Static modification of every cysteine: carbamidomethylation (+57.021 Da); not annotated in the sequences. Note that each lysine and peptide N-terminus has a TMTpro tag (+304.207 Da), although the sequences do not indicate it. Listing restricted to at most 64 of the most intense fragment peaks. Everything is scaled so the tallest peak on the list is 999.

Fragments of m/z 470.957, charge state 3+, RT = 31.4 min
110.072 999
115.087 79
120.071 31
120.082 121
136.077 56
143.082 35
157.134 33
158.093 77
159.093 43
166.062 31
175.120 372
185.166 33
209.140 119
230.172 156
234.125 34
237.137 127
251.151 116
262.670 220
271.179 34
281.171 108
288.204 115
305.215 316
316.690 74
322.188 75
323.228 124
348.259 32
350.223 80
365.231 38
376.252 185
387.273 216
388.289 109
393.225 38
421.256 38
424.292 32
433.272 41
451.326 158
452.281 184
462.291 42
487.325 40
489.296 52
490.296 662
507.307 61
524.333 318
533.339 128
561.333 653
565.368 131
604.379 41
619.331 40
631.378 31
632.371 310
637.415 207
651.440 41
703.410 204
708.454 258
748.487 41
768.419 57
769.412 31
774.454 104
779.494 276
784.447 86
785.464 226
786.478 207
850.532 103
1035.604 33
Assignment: ANAAAALHVLR
Confidence: confident
Modifications: only the fixed ones
Molecular formula: C56[13C]7H108N18[15N]2O16
From protein: Ras and Rab interactor 1 (Rin1, Q921Q7)
Residues: 73-83
Protein's organism: Mus musculus
Fragment matches: 110.072: imm. H; 115.087: int(AA-28); 143.082: int(AA); 158.093: y_1-17; 175.120: y_1; 209.140: int(HV-28); 237.137: int(HV); 251.151: int(LH); 262.670: y_4^2; 271.179: y_2-17; 288.204: y_2; 305.215: tag ion; 322.188: int(ALH); 348.259: a_1; 350.223: int(LHV); 376.252: b_1; 387.273: y_3; 393.225: int(AALH); 421.256: int(ALHV); 490.296: b_2; 507.307: y_4-17; 524.333: y_4; 533.339: a_3; 561.333: b_3; 604.379: a_4; 632.371: b_4; 637.415: y_5; 703.410: b_5; 708.454: y_6; 779.494: y_7; 850.532: y_8; 1035.604: y_10

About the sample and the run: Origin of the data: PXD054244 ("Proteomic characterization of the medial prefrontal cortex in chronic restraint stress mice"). The sample was obtained from Mus musculus. Sample conditions: material: medial prefrontal cortex. Protein digestion was performed with trypsin. MS used: Orbitrap Fusion Lumos.